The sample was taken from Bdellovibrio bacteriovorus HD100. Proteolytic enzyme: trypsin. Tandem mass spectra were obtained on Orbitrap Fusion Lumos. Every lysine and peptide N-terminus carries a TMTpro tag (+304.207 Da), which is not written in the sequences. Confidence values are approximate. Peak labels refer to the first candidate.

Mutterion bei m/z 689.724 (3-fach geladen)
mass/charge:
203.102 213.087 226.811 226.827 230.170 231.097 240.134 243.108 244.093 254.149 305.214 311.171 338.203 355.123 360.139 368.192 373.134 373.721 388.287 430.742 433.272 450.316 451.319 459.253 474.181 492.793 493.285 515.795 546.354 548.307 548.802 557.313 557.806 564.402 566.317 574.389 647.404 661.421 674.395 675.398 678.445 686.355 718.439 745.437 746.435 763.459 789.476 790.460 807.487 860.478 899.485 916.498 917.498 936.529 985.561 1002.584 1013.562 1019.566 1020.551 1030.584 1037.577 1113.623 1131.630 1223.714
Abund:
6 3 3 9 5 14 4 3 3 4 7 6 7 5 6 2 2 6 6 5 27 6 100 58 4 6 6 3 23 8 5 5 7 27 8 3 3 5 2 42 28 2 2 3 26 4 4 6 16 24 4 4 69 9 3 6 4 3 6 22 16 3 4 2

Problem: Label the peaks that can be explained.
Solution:
  451.319 y1 +K
  564.402 y2 +I
  678.445 y3 +N
  807.487 y4 +E
  936.529 y5 +E
  1037.577 y6 +T
  433.272 b1 +Q
  546.354 b2 +I
  675.398 b3 +E
  746.435 b4 +A
  860.478 b5 +N
  917.498 b6 +G
  1030.584 b7 +I
  1131.630 b8 +T
  661.421 y3-NH3
  789.476 y4-H2O
  790.460 y4-NH3
  1019.566 y6-H2O
  1020.551 y6-NH3
  899.485 b6-H2O
  1013.562 b7-NH3
  1113.623 b8-H2O
  647.404 a3
  718.439 a4
  1002.584 a7
  203.102 int TE-CO
  213.087 int TE-H2O
  231.097 int TE
  243.108 int ANG
  244.093 int EN
  355.123 int EEN-H2O
  360.139 int TEE
  373.134 int EEN
  474.181 int TEEN
  305.214 intact tag

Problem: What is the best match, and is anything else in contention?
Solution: QIEANGITEENIK
Est. probability: 0.99
Lower-ranked matches: nothing close

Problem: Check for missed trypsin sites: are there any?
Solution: Missed sites: 0.

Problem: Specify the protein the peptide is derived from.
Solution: Lon protease 2 (lon2, Q6MGP8), residues 516 to 528.

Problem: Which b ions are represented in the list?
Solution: b1, b2, b3, b4, b5, b6, b7 and b8.

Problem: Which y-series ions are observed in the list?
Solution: y1, y2, y3, y4, y5 and y6.